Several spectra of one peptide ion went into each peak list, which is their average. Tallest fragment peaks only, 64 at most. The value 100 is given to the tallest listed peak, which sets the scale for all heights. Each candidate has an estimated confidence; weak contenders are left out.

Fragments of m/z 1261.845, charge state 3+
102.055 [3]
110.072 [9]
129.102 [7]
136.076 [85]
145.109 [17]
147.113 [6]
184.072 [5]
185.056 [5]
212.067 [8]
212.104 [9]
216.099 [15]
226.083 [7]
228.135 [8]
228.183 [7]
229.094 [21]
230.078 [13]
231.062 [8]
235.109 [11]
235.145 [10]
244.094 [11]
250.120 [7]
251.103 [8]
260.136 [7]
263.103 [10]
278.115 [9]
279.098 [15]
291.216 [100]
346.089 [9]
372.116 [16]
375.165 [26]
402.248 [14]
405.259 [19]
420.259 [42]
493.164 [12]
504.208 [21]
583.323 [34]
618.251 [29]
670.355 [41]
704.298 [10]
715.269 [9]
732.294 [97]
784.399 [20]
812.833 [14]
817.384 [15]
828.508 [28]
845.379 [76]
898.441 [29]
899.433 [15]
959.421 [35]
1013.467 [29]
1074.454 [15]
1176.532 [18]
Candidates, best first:
1) (+144.10)-DDENNINNGDTNYVYDFDDDDYDNNSYEK(+144.10) | secure, 99%
Molecular formula: C153[13C]6H219N39[15N]2O67
Explained intensity: 86%
Backbone bonds with an ion: 15 of 28
From protein: Serine-repeat antigen protein 6 (SERA6, Q9TY96)
Protein positions: 550-578
Order taken from the database: N8-D21
Peaks accounted for:
- y1, 291.22
- y2, 420.26
- y3, 583.32
- y4, 670.36
- y5, 784.40
- y6, 898.44
- y7, 1013.47
- y8, 1176.53
- b1, 260.14
- b2, 375.17
- b3, 504.21
- b4, 618.25
- b5, 732.29
- b6, 845.38
- b7, 959.42
- y2-H2O, 402.25
- b5-NH3, 715.27
- a5, 704.30
- a6, 817.38
- int. TN, 216.10
- int. EN-H2O, 226.08
- int. NI, 228.14
- int. NN, 229.09
- int. DN, 230.08
- int. DD, 231.06
- int. DF-CO, 235.11
- int. EN, 244.09
- int. NY-CO, 250.12
- int. SY, 251.10
- int. DF, 263.10
- int. NY, 278.12
- int. YD, 279.10
- int. DDD, 346.09
- int. DFDD, 493.16
- immonium E, 102.06
- immonium Y, 136.08
- tag ion, 145.11
- y6 M+1, 899.43

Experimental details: Sample from Plasmodium falciparum. Peptide fragmentation: HCD.